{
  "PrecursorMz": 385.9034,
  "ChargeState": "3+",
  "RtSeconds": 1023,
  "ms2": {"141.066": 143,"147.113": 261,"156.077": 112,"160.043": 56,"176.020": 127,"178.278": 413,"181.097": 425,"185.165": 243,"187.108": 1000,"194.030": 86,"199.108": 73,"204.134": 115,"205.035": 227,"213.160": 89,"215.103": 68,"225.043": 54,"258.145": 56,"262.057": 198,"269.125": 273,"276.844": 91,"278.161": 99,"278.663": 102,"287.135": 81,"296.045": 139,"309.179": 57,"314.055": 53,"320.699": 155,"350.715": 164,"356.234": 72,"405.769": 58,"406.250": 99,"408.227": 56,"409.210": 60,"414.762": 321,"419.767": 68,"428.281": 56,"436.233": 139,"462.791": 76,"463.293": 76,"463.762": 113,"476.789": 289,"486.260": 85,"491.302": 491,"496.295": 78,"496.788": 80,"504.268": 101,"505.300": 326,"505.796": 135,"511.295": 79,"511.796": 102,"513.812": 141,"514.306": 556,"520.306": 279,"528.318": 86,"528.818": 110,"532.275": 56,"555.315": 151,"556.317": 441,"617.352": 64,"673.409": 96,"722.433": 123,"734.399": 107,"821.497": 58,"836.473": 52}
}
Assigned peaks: 147.113 = y1 +K; 204.134 = y2 +G; 414.762 = y7^2; 276.844 = y7^3; 528.818 = y9^2 +LD; 213.160 = b2 +VL; 320.699 = b5^2 +DRR; 419.767 = b7^2 +VV; 476.789 = b8^2 +N; 505.300 = b9^2 +G; 187.108 = y2-NH3; 406.250 = y7-NH3^2; 463.762 = y8-NH3^2; 520.306 = y9-NH3^2; 722.433 = b6-NH3; 821.497 = b7-NH3; 496.295 = b9-H2O^2; 496.788 = b9-NH3^2; 185.165 = a2
Proposed sequence: VLDRRVVNGK (0.99)
Modifications: none | Formula: C49H90N18O14 | Intensity explained: 38% | Bonds covered: 7 of 9 | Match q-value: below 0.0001 | Observed mass: 1154.688 Da

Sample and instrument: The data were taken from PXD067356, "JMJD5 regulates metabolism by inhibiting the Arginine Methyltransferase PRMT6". Species in the dataset: Homo sapiens and Mus musculus. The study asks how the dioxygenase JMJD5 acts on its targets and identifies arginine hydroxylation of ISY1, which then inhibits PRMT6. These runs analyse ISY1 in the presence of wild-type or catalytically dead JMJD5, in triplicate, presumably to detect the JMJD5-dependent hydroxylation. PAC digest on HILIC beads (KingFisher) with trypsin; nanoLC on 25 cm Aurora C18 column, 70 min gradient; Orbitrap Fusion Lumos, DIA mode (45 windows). Conditions of this sample: genotype: JMJD5 catalytically dead mutant. Protease for the digest: trypsin. Instrument: Orbitrap Fusion Lumos (fragmentation by HCD).